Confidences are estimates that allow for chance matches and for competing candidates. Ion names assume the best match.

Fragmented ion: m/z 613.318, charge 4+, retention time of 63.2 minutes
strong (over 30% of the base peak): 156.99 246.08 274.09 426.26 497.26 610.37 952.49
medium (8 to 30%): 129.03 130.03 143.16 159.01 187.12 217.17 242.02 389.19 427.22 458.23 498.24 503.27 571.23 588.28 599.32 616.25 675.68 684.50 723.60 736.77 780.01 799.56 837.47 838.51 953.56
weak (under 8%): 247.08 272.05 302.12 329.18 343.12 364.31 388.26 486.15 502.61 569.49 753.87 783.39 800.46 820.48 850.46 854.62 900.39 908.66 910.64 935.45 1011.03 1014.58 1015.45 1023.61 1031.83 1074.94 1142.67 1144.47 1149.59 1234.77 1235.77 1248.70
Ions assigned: 610.37 y11++ | 1031.83 y19++ | 389.19 b4+ | 616.25 b12++ | 952.49 b18++ | 129.03 y1-H2O+ | 302.12 y3-NH3+ | 156.99 b2-H2O+
Sequence: SSTIQSSSIILLDTLLTENDGDK
Probability: 45%
Competing matches: anything else, probability 55%
Measured neutral mass: 2449.243 Da

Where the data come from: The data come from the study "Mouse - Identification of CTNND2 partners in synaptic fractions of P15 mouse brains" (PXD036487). The sample was prepared from Mus musculus. Conditions of this sample: strain: Swiss; material: brain synaptic membrane fraction; time: postnatal day 15. The digesting enzyme was trypsin. These are HCD spectra acquired on Orbitrap Fusion. The fragment scans are low resolution (about ±0.5 m/z).